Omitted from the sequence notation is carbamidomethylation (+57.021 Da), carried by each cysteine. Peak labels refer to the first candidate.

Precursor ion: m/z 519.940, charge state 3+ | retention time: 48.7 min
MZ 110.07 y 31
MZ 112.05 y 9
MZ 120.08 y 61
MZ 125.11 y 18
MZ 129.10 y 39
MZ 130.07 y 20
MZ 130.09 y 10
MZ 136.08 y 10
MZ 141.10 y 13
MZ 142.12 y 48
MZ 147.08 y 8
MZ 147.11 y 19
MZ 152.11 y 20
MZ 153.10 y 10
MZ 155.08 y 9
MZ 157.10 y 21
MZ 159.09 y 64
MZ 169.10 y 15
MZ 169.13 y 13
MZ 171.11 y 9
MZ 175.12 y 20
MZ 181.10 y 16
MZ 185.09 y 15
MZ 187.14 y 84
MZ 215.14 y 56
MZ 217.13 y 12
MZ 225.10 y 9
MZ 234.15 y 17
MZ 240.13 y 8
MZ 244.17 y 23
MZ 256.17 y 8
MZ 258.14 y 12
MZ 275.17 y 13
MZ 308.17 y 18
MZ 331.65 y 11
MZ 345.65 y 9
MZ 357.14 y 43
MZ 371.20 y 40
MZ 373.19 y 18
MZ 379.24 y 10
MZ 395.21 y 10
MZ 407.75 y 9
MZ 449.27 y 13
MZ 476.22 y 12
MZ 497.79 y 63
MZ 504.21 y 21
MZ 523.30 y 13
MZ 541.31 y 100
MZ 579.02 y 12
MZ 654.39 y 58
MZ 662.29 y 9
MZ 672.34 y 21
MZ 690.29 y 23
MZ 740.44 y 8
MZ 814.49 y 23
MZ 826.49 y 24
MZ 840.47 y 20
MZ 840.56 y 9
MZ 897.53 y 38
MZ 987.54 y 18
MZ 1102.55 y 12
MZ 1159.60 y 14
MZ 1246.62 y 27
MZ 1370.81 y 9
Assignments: y1 at 147.11; y2 at 234.15; y3 at 371.20; y5 at 541.31; y6 at 654.39; y7 at 840.47; y8 at 987.54; y10 at 1159.60; y11 at 1246.62; y12^2 at 672.34; b2 at 215.14; y1-18 at 129.10; y1-17 at 130.09; y5-18 at 523.30; a2 at 187.14; internal-PS-28 at 157.10; internal-IG at 171.11; internal-PS at 185.09; internal-HS at 225.10; internal-GIH at 308.17; internal-PSGD at 357.14; internal-GIHS at 395.21; internal-PSGDF at 504.21; internal-PSGDFW at 690.29; immonium H at 110.07; immonium F at 120.08; immonium W at 159.09
Leading candidate: LTPSGDFWIGIHSK [confident, 99%]
Calculated mass: 1556.7987 Da
Bond coverage: 10 of 13
Order not fixed by the main ion series: L1-T2, G5-D6, G10-I11

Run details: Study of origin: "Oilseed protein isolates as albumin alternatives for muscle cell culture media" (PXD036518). Recorded for this sample: organism: Brassica napus; material: rapeseed protein isolate; extract: alkaline extraction, acid precipitation, soluble at pH 7.2, ultrafiltration 3 kDa. Protease for the digest: trypsin. The fragmentation method was HCD, and the measurements were made on Orbitrap Exploris 480.